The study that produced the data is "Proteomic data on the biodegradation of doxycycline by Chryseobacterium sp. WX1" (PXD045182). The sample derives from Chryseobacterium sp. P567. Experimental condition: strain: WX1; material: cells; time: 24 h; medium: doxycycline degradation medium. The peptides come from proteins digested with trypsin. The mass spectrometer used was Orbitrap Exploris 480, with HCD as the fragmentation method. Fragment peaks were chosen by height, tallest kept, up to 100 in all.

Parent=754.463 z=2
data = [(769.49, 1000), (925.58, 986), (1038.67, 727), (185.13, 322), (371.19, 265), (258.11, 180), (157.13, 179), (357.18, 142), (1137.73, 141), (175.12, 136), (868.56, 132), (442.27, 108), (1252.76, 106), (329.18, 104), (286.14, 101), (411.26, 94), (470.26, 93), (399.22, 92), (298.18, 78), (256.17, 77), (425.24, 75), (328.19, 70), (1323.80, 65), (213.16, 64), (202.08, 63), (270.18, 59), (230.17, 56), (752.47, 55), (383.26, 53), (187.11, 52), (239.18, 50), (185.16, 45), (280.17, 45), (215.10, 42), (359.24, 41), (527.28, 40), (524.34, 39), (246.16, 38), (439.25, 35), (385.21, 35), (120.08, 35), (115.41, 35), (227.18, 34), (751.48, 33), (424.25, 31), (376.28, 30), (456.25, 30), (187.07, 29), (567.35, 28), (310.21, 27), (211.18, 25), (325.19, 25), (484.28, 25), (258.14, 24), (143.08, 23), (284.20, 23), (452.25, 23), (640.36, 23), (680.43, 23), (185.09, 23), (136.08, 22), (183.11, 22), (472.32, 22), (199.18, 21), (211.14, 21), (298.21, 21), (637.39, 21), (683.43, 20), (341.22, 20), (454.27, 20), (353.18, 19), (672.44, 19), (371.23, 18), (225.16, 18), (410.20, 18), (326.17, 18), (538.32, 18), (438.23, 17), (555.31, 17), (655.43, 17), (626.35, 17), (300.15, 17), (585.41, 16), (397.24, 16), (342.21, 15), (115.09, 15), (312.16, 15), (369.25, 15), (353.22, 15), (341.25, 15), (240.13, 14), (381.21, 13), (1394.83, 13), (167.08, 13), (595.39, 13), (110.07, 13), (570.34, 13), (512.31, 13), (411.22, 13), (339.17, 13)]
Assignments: 175.12 = y1, 246.16 = y2, 359.24 = y3, 472.32 = y4, 585.41 = y5, 672.44 = y6, 769.49 = y7, 868.56 = y8, 925.58 = y9, 1038.67 = y10, 1137.73 = y11, 1252.76 = y12, 1323.80 = y13, 1394.83 = y14, 185.13 = b2, 256.17 = b3, 371.19 = b4, 470.26 = b5, 640.36 = b7, 342.21 = y3-NH3, 751.48 = y7-H2O, 752.47 = y7-NH3, 353.18 = b4-H2O, 452.25 = b5-H2O, 157.13 = a2, 442.27 = a5, 115.09 = AA-CO internal, 143.08 = AA internal, 167.08 = PS-H2O internal, 185.09 = PS internal, 185.16 = VL-CO internal, 187.07 = AD internal, 187.11 = DV-CO internal, 199.18 = LI-CO internal, 213.16 = VL internal, 215.10 = DV internal, 227.18 = LI internal, 258.11 = AAD internal, 270.18 = VLG internal, 280.17 = PSL-H2O internal, 286.14 = ADV internal, 298.18 = PSL internal, 298.21 = IIA internal, 328.19 = DVL internal, 357.18 = AADV internal, 369.25 = VLGV internal, 385.21 = DVLG internal, 397.24 = VPSL internal, 399.22 = ADVL internal, 411.26 = PSLI internal, 524.34 = PSLII internal
Candidates:
1) LAADVLGVPSLIIAR (0.99)
Mods: none | Formula: C69H122N18O19 | Calculated monoisotopic mass: 1506.9134 Da | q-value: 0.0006 | Observed mass: 1506.911 Da | Residues the ladder does not order: none